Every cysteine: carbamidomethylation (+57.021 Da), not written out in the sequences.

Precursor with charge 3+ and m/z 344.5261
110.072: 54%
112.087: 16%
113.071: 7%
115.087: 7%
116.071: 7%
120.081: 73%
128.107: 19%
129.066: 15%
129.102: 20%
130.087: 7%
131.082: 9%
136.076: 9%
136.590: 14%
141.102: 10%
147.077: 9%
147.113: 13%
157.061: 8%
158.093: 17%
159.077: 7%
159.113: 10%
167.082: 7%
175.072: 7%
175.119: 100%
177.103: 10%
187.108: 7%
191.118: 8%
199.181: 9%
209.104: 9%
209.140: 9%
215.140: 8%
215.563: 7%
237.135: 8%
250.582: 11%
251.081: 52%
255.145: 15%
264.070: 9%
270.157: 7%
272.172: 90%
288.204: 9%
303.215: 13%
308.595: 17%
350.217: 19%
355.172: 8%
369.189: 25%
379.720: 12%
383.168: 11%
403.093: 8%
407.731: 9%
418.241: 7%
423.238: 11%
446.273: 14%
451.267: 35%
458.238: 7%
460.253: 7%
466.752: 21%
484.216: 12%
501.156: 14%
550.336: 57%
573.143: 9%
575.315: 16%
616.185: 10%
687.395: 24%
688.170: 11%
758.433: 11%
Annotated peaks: 175.119 y1, 288.204 y2, 451.267 y3, 550.336 y4, 687.395 y5, 758.433 y6, 379.720 y6++, 423.238 y7++, 466.752 y8++, 187.108 b2, 158.093 y1-NH3, 458.238 y8-NH3++, 159.113 a2, 383.168 int SSAH, 110.072 imm. H, 112.087 imm. R-NH3, 136.076 imm. Y
What it could be:
1) VSSAHVYLR [0.99]
Precursor error: +0.5 ppm
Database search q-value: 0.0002
Source protein: Coiled-coil domain-containing protein 25 (692794, Q2F6C5)
Position in protein: 44-52
Order not shown by the fragments: none

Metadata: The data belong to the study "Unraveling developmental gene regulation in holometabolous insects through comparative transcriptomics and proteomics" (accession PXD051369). Species of origin: Bombyx mori. Sample conditions: material: whole animal; time: pupa, day 3 post-pupation; stage: pupa. The protease here was trypsin. How were the spectra acquired? On Orbitrap Exploris 480, using HCD.